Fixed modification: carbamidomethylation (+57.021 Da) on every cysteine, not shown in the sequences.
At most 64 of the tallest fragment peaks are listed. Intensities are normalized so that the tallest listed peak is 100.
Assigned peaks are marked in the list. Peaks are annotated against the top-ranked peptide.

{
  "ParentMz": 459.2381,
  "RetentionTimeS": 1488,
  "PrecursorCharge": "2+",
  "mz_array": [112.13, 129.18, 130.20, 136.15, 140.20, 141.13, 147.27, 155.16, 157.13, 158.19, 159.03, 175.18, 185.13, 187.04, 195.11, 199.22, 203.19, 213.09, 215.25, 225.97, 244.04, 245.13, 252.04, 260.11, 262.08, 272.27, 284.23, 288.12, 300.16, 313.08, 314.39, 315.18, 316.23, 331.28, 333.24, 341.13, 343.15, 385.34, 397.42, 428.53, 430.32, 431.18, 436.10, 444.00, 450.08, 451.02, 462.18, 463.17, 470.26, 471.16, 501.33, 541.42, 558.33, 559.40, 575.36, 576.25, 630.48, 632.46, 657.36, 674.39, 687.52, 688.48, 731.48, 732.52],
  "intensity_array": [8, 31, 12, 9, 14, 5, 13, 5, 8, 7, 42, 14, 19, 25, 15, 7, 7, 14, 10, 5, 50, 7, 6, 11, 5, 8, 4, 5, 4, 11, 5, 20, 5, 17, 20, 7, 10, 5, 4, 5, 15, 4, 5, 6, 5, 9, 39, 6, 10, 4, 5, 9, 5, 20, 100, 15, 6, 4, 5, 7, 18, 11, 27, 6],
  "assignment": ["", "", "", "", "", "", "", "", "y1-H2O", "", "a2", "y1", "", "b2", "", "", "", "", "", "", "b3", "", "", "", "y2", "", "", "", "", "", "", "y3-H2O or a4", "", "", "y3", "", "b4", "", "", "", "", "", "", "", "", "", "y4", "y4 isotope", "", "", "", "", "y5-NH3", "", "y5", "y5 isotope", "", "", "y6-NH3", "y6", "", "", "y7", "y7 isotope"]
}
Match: DAGVIEASR, very strong
PTMs: none | Precursor error: +0.3 ppm | Matched intensity: 49% | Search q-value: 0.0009 | Precursor neutral mass: 916.462 Da

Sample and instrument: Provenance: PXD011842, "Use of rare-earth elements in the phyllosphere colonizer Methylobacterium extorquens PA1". The material is from Methylorubrum extorquens PA1. Sample conditions: strain: PA1; material: bacterial cells. Peptides were generated by digestion with trypsin. MS instrument: Orbitrap Fusion | fragmentation: HCD. Fragment m/z values are accurate only to about 0.5.